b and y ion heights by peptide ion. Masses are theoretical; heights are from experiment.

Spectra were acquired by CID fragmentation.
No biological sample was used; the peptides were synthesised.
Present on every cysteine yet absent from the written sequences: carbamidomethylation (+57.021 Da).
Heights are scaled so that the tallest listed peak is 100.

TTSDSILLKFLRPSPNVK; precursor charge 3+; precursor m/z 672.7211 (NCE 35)
203.1026 1 b2+
229.1421 1 y4++
246.1812 1 y2+
290.1347 1 b3+
321.1845 1 y6++
360.2242 1 y3+
399.2350 1 y7++
405.1616 1 b4+
455.7771 1 y8++
457.2769 1 y4+
480.2740 1 b9++
492.1936 1 b5+
544.3090 1 y5+
553.8082 1 b10++
593.3588 4 y10++
610.3503 1 b11++
641.3617 7 y6+
649.9008 4 y11++
688.4008 2 b12++
706.4428 21 y12++
718.3618 1 b7+
736.9272 1 b13++
762.9849 11 y13++
780.4432 1 b14++
797.4628 2 y7+
806.5009 23 y14++
828.9696 1 b15++
831.4458 1 b8+
864.0143 20 y15++
885.9911 6 b16++
907.5303 100 y16++
910.5469 1 y8+
935.5253 6 b17++
958.0542 6 y17++
959.5408 3 b9+
1057.6152 2 y9+
1106.6093 1 b10+
1185.7102 1 y10+
1219.6932 1 b11+
1298.7943 1 y11+
1375.7944 1 b12+
1411.8784 1 y12+

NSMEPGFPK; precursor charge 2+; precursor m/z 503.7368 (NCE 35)
147.1128 1 y1+
202.0822 28 b2+
244.1656 47 y2+
273.1577 1 y5++
333.1227 27 b3+
337.6790 1 y6++
391.2340 2 y3+
403.1993 9 y7++
446.7153 32 y8++
448.2554 3 y4+
462.1653 43 b4+
545.3082 100 y5+
559.2181 1 b5+
616.2396 11 b6+
674.3508 85 y6+
763.3079 49 b7+
805.3913 93 y7+
860.3607 2 b8+
892.4233 4 y8+

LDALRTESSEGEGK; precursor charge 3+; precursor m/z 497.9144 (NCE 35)
147.1128 1 y1+
167.0921 1 y3++
195.6028 1 y4++
204.1343 4 y2+
229.1183 32 b2+
260.1241 1 y5++
285.1739 2 b5++
300.1554 6 b3+
303.6401 2 y6++
333.1768 1 y3+
335.6978 1 b6++
347.1561 3 y7++
390.1983 9 y4+
400.2191 13 b7++
411.6774 1 y8++
413.2395 2 b4+
443.7351 4 b8++
462.2013 2 y9++
487.2511 3 b9++
519.2409 5 y5+
540.2518 19 y10++
551.7724 4 b10++
569.3406 2 b5+
580.2831 1 b11++
596.7938 21 y11++
606.2729 8 y6+
644.8044 5 b12++
670.3882 1 b6+
673.3151 1 b13++
689.8259 100 y13++
693.3050 16 y7+
799.4308 3 b7+
822.3476 1 y8+
886.4629 1 b8+
923.3953 1 y9+
973.4949 1 b9+
1102.5375 1 b10+
1159.5590 1 b11+

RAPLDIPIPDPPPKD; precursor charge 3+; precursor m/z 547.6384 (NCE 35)
219.6448 1 b4++
228.1455 1 b2+
262.1397 2 y2+
277.1526 11 y5++
277.1583 11 b5++
325.1983 1 b3+
333.7003 9 b6++
334.6661 4 y6++
359.1925 5 y3+
382.2267 97 b7++
383.1925 100 y7++
438.2823 2 b4+
438.7687 77 b8++
456.2453 7 y4+
487.2951 3 b9++
488.2609 85 y9++
553.2980 58 y5+
553.3093 58 b5+
593.3350 5 b11++
641.8613 8 b12++
666.3933 94 b6+
668.3250 7 y6+
690.3877 6 b13++
707.3848 2 y13++
754.4352 9 b14++
763.4461 1 b7+
765.3777 84 y7+
876.5302 61 b8+
878.4618 8 y8+
975.5146 20 y9+
1088.5986 3 y10+
1088.6099 3 b10+
1282.7155 1 b12+

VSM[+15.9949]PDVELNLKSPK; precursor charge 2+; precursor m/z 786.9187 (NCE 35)
244.1656 4 y2+
331.1976 21 y3+
334.1431 3 b3+
400.2554 2 y7++
431.1959 3 b4+
459.2926 5 y4+
514.3110 3 y9++
546.2228 6 b5+
571.8244 2 y10++
572.3766 5 y5+
620.3508 25 y11++
621.8235 6 b11++
645.2913 6 b6+
686.4196 11 y6+
693.8685 48 y12++
713.8660 7 b13++
737.3845 24 y13++
774.3339 9 b7+
799.5036 12 y7+
887.4179 3 b8+
928.5462 25 y8+
1001.4608 3 b9+
1027.6146 21 y9+
1114.5449 8 b10+
1142.6416 3 y10+
1239.6943 100 y11+
1242.6399 10 b11+
1329.6719 22 b12+
1386.7297 1 y12+
1426.7246 5 b13+
1473.7617 1 y13+

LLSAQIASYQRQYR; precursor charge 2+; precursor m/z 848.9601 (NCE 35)
314.2074 23 b3+
338.1823 47 y2+
385.2445 16 b4+
466.2408 68 y3+
500.7516 14 y7++
513.3031 45 b5+
536.2701 21 y8++
592.8122 26 y9++
616.3433 8 b11++
622.3420 16 y4+
626.3872 28 b6+
656.8415 36 y10++
680.3726 12 b12++
692.3600 64 y11++
697.4243 16 b7+
735.8760 68 y12++
750.4006 19 y5+
761.9042 4 b13++
784.4564 18 b8+
792.4181 35 y13++
913.4639 21 y6+
947.5197 9 b9+
1000.4959 36 y7+
1071.5330 47 y8+
1075.5782 5 b10+
1184.6171 23 y9+
1231.6793 61 b11+
1312.6757 7 y10+
1359.7379 30 b12+
1383.7128 2 y11+
1470.7448 3 y12+
1522.8013 100 b13+
1583.8289 1 y13+

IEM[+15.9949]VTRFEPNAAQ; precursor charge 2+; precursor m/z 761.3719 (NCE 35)
218.1135 1 y2+
243.1339 1 b2+
289.1506 1 y3+
390.1693 1 b3+
403.1936 1 y4+
447.2311 1 b7++
489.2378 1 b4+
500.2463 62 y5+
511.7524 1 b8++
517.2567 1 y9++
560.2788 1 b9++
566.7909 1 y10++
590.2854 1 b5+
617.3002 1 b10++
629.2889 5 y6+
640.3086 1 y11++
652.8188 13 b11++
688.3373 40 b12++
704.8299 1 y12++
746.3865 8 b6+
776.3574 4 y7+
893.4550 10 b7+
932.4584 3 y8+
1022.4976 100 b8+
1033.5061 4 y9+
1119.5503 1 b9+
1132.5746 2 y10+
1233.5933 3 b10+
1279.6100 1 y11+
1304.6304 13 b11+
1375.6675 17 b12+

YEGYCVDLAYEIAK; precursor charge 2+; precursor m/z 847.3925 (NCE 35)
293.1132 17 b2+
331.2340 5 y3+
350.1347 14 b3+
460.2766 14 y4+
511.2819 1 y9++
513.1980 9 b4+
591.2972 8 y10++
623.3399 29 y5+
673.2286 11 b5+
694.3770 39 y6+
701.3396 5 y12++
765.8609 5 y13++
772.2971 21 b6+
807.4611 23 y7+
887.3240 9 b7+
922.4880 82 y8+
1000.4081 9 b8+
1021.5565 52 y9+
1071.4452 12 b9+
1181.5870 100 y10+
1234.5085 7 b10+
1344.6504 12 y11+
1363.5511 6 b11+
1401.6719 67 y12+
1476.6351 8 b12+
1530.7145 1 y13+
1547.6722 4 b13+

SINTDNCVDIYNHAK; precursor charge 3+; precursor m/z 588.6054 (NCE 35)
201.1234 5 b2+
218.1499 1 y2+
235.1295 1 y4++
315.1663 1 b3+
316.6612 1 y5++
355.2088 1 y3+
373.2032 1 y6++
416.2140 1 b4+
430.7167 1 y7++
469.2518 1 y4+
480.2509 1 y8++
531.2409 1 b5+
560.2662 1 y9++
617.2877 2 y10++
632.3151 1 y5+
645.2839 1 b6+
674.8011 3 y11++
725.3250 9 y12++
745.3992 1 y6+
773.8332 21 b13++
782.3464 100 y13++
805.3145 1 b7+
809.3517 1 b14++
838.8885 1 y14++
860.4261 1 y7+
904.3829 1 b8+
959.4945 1 y8+
1019.4099 1 b9+
1119.5251 1 y9+
1132.4939 1 b10+
1233.5681 1 y10+
1295.5573 1 b11+
1348.5950 1 y11+

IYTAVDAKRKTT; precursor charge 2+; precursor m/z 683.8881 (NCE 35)
221.1132 1 y2+
277.1547 12 b2+
349.2082 7 y3+
352.7243 3 y6++
378.2024 11 b3+
410.2378 3 y7++
449.2395 7 b4+
459.7720 7 y8++
495.2906 22 y9++
505.3093 27 y4+
509.7876 2 b9++
545.8144 100 y10++
548.3079 7 b5+
573.8351 77 b10++
624.3589 45 b11++
627.3461 43 y11++
633.4042 39 y5+
663.3348 16 b6+
704.4413 69 y6+
734.3719 4 b7+
819.4683 80 y7+
862.4669 2 b8+
918.5367 41 y8+
989.5738 25 y9+
1018.5680 15 b9+
1090.6215 40 y10+
1146.6630 4 b10+
1247.7107 1 b11+
1253.6848 2 y11+

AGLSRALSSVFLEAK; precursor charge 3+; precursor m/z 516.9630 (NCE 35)
147.1128 1 y1+
218.1499 5 y2+
242.1499 3 b3+
243.1452 1 b5++
278.6637 1 b6++
304.1761 5 y5++
329.1819 5 b4+
335.2057 16 b7++
347.1925 6 y3+
353.7103 4 y6++
378.7218 6 b8++
397.2263 6 y7++
422.2378 9 b9++
440.7424 15 y8++
460.2766 22 y4+
471.7720 19 b10++
485.2831 5 b5+
497.2844 3 y9++
532.8030 1 y10++
545.3062 10 b11++
556.3202 4 b6+
601.8482 9 b12++
607.3450 100 y5+
610.8535 5 y11++
654.3695 32 y12++
666.3695 11 b13++
669.4042 12 b7+
706.4134 12 y6+
710.9116 13 y13++
739.4223 11 y14++
756.4363 8 b8+
793.4454 12 y7+
843.4683 9 b9+
880.4775 19 y8+
942.5367 4 b10+
993.5615 1 y9+
1064.5986 1 y10+
1089.6051 1 b11+

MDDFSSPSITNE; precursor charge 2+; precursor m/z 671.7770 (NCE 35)
247.0747 1 b2+
262.1034 4 y2+
362.1017 3 b3+
363.1510 17 y3+
476.2351 3 y4+
509.1701 9 b4+
563.2672 3 y5+
596.2021 28 b5+
660.3199 100 y6+
683.2341 39 b6+
747.3519 37 y7+
780.2869 2 b7+
834.3840 13 y8+
867.3189 3 b8+
980.4030 25 b9+
981.4524 12 y9+
1081.4507 8 b10+
1096.4794 1 y10+
1195.4935 5 b11+
1211.5062 1 y11+

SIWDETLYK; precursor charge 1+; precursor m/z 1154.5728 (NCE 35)
387.2027 5 b3+
423.2602 26 y3+
502.2296 17 b4+
524.3079 72 y4+
631.2722 19 b5+
653.3505 89 y5+
732.3199 45 b6+
768.3774 45 y6+
845.4039 40 b7+
954.4567 100 y7+
1008.4673 45 b8+
1067.5408 3 y8+